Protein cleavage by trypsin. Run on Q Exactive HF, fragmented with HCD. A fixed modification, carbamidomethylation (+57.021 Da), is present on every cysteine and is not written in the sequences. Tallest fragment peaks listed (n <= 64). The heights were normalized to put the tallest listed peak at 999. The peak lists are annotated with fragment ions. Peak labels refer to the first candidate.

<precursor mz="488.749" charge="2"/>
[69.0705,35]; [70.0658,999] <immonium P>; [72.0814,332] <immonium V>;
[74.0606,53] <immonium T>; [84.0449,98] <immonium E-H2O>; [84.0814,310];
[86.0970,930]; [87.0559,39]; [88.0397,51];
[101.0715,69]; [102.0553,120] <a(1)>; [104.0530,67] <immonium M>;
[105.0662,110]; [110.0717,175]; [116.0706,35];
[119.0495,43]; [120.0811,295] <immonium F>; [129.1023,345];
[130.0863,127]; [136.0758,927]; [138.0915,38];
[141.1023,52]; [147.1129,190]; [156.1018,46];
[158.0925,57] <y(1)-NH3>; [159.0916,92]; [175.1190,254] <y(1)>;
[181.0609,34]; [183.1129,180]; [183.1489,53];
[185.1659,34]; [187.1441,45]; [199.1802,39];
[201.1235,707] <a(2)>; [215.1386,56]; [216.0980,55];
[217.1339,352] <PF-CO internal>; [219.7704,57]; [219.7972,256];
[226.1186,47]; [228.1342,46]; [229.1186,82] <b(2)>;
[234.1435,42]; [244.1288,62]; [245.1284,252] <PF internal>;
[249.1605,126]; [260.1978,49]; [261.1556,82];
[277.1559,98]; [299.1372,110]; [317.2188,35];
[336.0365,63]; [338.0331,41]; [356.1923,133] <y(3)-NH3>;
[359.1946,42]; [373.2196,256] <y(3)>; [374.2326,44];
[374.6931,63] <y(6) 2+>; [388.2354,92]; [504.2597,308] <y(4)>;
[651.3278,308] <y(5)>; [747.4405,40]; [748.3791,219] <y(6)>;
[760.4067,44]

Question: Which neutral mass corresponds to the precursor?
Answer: The neutral mass is 975.483 Da, from (m/z − 1.00728) × 2.

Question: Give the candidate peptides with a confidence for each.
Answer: EVPFMPTR 99%